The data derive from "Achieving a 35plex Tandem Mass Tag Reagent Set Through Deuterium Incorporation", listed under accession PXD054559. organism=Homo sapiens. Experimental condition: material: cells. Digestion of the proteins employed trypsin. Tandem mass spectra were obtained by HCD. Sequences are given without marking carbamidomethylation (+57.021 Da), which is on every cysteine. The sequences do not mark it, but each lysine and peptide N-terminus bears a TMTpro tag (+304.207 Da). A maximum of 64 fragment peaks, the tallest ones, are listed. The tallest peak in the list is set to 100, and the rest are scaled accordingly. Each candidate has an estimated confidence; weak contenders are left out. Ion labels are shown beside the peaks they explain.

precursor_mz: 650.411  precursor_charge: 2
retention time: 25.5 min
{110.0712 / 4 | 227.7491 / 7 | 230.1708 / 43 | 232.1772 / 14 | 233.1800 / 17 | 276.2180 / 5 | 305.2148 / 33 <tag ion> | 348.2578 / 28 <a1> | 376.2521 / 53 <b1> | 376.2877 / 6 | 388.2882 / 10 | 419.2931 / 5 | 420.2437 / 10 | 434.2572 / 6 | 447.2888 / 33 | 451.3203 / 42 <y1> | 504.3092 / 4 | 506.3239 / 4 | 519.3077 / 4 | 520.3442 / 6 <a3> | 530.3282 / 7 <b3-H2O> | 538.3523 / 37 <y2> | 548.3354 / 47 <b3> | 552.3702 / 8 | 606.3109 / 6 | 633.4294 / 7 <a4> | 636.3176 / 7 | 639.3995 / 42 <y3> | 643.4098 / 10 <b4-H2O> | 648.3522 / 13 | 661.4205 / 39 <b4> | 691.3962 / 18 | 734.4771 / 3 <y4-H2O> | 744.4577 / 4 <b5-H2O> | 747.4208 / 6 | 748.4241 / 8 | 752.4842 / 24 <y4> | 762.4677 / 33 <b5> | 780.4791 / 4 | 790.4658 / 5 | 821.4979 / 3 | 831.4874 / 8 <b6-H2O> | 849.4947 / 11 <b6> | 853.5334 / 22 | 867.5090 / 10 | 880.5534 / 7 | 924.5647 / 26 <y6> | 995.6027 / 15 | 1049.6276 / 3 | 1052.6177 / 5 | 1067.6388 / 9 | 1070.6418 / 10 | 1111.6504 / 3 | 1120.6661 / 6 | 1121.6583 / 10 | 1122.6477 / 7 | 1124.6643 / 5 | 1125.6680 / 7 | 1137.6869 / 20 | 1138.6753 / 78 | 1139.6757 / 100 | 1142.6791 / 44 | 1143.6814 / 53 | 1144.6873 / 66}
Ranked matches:
1. ATALTSK	0.75